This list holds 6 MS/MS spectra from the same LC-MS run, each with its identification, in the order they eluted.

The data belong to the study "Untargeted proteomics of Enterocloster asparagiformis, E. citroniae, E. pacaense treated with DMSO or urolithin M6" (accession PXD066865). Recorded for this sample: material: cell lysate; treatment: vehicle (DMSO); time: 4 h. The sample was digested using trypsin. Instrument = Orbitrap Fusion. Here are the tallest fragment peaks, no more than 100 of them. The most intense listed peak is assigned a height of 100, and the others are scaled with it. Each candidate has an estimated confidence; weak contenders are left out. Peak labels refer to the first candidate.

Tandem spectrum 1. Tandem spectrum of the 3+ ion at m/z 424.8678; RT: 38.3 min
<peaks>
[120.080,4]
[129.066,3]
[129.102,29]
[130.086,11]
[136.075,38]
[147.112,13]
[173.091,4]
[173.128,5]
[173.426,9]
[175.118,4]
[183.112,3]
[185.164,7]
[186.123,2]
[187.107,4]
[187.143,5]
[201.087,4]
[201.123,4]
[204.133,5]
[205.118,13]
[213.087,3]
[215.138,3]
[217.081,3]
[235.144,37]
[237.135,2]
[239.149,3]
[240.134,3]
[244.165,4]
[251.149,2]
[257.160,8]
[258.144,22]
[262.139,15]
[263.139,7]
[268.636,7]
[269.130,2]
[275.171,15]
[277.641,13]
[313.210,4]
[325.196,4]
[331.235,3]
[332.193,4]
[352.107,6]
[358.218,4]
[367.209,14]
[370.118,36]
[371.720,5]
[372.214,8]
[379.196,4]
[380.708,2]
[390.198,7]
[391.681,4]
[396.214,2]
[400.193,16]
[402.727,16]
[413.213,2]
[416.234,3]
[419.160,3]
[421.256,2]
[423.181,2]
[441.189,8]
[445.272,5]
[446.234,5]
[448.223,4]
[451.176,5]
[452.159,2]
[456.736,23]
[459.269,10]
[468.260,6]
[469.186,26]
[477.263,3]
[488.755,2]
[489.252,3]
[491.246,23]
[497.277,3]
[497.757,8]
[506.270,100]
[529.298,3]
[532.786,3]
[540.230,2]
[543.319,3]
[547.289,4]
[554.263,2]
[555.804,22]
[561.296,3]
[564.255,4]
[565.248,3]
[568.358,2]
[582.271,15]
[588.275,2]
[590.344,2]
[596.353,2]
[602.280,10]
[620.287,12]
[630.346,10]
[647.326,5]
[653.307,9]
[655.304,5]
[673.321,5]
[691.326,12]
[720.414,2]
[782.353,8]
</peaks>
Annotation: y1-H2O+ at 129.102, y1-NH3+ at 130.086, y1+ at 147.112, y2-H2O+ at 257.160, y2-NH3+ at 258.144, y2+ at 275.171, b3-H2O+ at 352.107, b3+ at 370.118, y3+ at 390.198, b7++ at 391.681, internal AHVI at 421.256, a4+ at 441.189, b4-H2O+ at 451.176, b4+ at 469.186, y4+ at 491.246, y10-H2O++ at 547.289, b5-H2O+ at 564.255, b5+ at 582.271, y5-H2O+ at 602.280, y5+ at 620.287, b6+ at 653.307, y6-H2O+ at 673.321, y6+ at 691.326, b7+ at 782.353
Best candidate: C[+58.0055]AHVIAETDQK (prob. 90%)

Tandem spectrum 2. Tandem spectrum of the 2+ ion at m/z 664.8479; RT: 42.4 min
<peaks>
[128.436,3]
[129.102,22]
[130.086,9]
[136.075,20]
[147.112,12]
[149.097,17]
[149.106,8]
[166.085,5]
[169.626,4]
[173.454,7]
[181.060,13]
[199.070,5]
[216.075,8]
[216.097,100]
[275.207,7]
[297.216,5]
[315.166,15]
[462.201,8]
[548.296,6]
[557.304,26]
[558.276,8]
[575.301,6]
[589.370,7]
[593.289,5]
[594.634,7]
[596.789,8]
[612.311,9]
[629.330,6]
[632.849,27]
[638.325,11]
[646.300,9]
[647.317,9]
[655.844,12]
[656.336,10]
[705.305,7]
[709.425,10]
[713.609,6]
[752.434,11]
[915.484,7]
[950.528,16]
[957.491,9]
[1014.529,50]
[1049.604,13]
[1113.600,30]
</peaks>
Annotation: y1-H2O+ at 129.102, y1-NH3+ at 130.086, imm(Y) at 136.075, y1+ at 147.112, b2-NH3+ at 199.070, b2+ at 216.097, y2+ at 275.207, b3+ at 315.166, y10-H2O++ at 548.296, y10++ at 557.304, parent-CH4SO++ at 632.849, parent-H2O++ at 655.844, parent-NH3++ at 656.336, y6+ at 709.425, y9-CH4SO+ at 950.528, y8+ at 957.491, y9+ at 1014.529, y10-CH4SO+ at 1049.604, y10+ at 1113.600
Best candidate: SQVGTM[Oxidation]YGTLKK (prob. 99%)
Formula: C57H97N15O19S
Calculated monoisotopic mass: 1327.6806 Da
Precursor error: +0.5 ppm
Explained intensity: 67%
Residues the ladder does not order: S1-Q2, T5-M6, Y7-L10

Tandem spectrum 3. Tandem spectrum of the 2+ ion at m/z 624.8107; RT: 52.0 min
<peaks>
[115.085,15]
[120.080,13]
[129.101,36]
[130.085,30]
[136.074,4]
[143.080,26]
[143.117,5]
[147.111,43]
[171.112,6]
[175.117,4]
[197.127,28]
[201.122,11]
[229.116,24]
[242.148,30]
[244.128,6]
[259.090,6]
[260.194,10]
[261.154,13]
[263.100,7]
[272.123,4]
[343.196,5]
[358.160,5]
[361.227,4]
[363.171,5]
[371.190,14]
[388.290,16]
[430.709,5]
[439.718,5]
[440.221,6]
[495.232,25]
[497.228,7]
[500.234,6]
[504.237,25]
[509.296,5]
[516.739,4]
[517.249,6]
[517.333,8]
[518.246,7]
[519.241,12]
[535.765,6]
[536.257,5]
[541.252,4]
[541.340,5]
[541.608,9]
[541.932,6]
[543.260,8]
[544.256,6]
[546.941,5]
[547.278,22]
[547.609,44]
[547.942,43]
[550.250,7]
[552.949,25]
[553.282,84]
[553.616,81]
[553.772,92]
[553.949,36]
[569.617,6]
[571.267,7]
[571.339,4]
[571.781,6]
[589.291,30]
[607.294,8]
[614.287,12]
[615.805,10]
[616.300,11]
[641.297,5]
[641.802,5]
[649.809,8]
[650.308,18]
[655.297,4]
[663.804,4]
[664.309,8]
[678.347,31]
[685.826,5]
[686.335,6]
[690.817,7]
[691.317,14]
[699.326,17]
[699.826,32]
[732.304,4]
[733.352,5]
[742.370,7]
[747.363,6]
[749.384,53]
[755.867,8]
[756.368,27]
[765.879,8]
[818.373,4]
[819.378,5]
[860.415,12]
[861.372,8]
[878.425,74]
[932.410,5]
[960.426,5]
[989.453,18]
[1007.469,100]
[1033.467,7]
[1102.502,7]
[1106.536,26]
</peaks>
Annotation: a2+ at 115.085, y1-H2O+ at 129.101, y1-NH3+ at 130.085, b2+ at 143.080, internal AV-CO at 143.117, y1+ at 147.111, internal AV at 171.112, internal VE-CO at 201.122, internal VE at 229.116, b3+ at 242.148, internal EE at 259.090, y2+ at 260.194, a4+ at 343.196, internal VEE at 358.160, b4+ at 371.190, y3+ at 388.290, y7-H2O++ at 430.709, y7++ at 439.718, y8-H2O++ at 495.232, b5+ at 500.234, y8++ at 504.237, y4+ at 517.333, y9++ at 553.772, b6+ at 571.267, y10++ at 589.291, parent-H2O++ at 615.805, parent-NH3++ at 616.300, y5+ at 678.347, y6+ at 749.384, y7-H2O+ at 860.415, y7+ at 878.425, y8-H2O+ at 989.453, y8+ at 1007.469, b10+ at 1102.502, y9+ at 1106.536
Best candidate: AAVEEAC[+58.0055]EKLK (prob. 90%)

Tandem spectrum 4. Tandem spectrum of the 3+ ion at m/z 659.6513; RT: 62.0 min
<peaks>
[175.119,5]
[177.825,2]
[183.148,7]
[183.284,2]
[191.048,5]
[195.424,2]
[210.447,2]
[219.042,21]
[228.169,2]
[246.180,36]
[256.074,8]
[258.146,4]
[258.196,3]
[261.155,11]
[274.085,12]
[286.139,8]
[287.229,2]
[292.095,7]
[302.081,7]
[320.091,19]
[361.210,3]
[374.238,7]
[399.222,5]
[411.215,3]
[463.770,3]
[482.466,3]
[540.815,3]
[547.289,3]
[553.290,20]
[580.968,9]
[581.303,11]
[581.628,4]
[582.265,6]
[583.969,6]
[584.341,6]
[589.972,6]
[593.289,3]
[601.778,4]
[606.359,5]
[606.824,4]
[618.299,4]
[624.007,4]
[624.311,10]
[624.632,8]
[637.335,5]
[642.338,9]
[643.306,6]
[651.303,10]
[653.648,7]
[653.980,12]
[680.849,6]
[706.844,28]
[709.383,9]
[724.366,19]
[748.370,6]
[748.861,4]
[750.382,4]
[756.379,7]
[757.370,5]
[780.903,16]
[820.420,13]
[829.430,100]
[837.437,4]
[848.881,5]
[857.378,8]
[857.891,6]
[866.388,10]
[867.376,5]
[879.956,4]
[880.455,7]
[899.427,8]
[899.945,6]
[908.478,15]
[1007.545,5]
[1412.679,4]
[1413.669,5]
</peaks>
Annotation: a2+ at 191.048, b2+ at 219.042, y2-H2O+ at 228.169, y2+ at 246.180, a3+ at 292.095, b3-H2O+ at 302.081, b3+ at 320.091, y3+ at 361.210, internal TPLS at 399.222, y15+++ at 553.290, y11++ at 637.335, parent-H2O+++ at 653.648, parent-NH3+++ at 653.980, y12++ at 680.849, y6+ at 709.383, y13++ at 724.366, y14++ at 780.903, y7-NH3+ at 820.420, y15++ at 829.430, y7+ at 837.437, b16-H2O++ at 857.378, b16++ at 866.388, y16++ at 879.956, y16++ isotope at 880.455, y17-NH3++ at 899.945, y8+ at 908.478, y9+ at 1007.545
Best candidate: C[+58.0055]GTPLSSHEVAQGYKDVK (prob. 90%)

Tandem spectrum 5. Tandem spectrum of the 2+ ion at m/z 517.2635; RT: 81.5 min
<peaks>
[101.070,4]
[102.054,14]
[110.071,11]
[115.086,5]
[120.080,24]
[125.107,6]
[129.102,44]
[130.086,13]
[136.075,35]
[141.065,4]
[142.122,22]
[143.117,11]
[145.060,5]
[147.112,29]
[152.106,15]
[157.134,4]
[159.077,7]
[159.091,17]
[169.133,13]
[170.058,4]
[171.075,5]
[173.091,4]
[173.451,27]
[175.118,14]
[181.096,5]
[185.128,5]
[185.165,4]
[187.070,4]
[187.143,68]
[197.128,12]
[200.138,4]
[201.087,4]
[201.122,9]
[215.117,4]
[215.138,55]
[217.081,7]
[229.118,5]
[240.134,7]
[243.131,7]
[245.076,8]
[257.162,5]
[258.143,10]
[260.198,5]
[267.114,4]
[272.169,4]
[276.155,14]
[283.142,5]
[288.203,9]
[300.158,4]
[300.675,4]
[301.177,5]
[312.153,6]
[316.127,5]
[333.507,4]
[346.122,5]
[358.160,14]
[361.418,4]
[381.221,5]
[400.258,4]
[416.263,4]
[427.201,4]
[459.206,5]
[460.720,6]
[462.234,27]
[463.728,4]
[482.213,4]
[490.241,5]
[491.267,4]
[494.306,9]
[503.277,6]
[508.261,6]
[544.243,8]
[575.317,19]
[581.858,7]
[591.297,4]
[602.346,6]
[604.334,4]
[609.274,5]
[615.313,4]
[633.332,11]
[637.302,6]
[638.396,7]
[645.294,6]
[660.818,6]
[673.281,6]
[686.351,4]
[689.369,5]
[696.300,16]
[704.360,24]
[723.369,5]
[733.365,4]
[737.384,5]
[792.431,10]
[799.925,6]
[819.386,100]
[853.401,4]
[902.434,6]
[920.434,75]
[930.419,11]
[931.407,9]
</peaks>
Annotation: imm(E) at 102.054, y1-H2O+ at 129.102, y1-NH3+ at 130.086, y1+ at 147.112, imm(W) at 159.091, a2+ at 187.143, b2-H2O+ at 197.128, b2+ at 215.138, internal TD at 217.081, internal EL at 243.131, internal DE at 245.076, y2-H2O+ at 258.143, y2+ at 276.155, b3-H2O+ at 312.153, internal WE at 316.127, internal TDE at 346.122, internal DEL at 358.160, b4+ at 459.206, y7++ at 460.720, y3+ at 462.234, parent-H2O++ at 508.261, internal DELW at 544.243, y4+ at 575.317, y5-H2O+ at 686.351, y5+ at 704.360, y6+ at 819.386, y7+ at 920.434
Best candidate: LTDELWEK (prob. 99%)
Formula: C47H72N10O16
Calculated monoisotopic mass: 1032.5128 Da
Precursor error: -0.3 ppm
Explained intensity: 54%
Residues the ladder does not order: none

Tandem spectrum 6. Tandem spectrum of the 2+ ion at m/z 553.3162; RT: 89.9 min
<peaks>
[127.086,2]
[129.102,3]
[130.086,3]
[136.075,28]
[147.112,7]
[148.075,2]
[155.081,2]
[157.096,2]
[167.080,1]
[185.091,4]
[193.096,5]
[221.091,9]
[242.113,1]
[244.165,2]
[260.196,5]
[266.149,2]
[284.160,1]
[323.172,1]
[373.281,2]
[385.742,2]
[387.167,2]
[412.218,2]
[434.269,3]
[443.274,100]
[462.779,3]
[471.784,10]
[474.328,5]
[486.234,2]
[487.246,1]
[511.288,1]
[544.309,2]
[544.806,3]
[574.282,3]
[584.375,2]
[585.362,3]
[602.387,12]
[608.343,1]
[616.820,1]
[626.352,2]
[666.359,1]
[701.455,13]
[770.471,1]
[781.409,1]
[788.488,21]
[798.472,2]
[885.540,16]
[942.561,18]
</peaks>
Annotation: internal GP-CO at 127.086, y1-H2O+ at 129.102, y1-NH3+ at 130.086, imm(Y) at 136.075, y1+ at 147.112, internal GP at 155.081, internal PS-CO at 157.096, internal PS-H2O at 167.080, internal PS at 185.091, a2+ at 193.096, b2+ at 221.091, internal GPS at 242.113, y2+ at 260.196, internal PSV-H2O at 266.149, internal PSV at 284.160, y3+ at 373.281, y7-H2O++ at 385.742, b4-H2O+ at 387.167, internal PSVQ at 412.218, y8-H2O++ at 434.269, y8++ at 443.274, y9-H2O++ at 462.779, y9++ at 471.784, y4+ at 474.328, b5-H2O+ at 486.234, parent-H2O++ at 544.309, parent-NH3++ at 544.806, y5-H2O+ at 584.375, y5-NH3+ at 585.362, y5+ at 602.387, internal PSVQTL at 626.352, y6+ at 701.455, y7-H2O+ at 770.471, y7+ at 788.488, y8+ at 885.540, y9+ at 942.561
Best candidate: YGPSVQTLLK (prob. 99%)
Formula: C51H84N12O15
Calculated monoisotopic mass: 1104.6179 Da
Precursor error: -0.1 ppm
Explained intensity: 95%
Residues the ladder does not order: none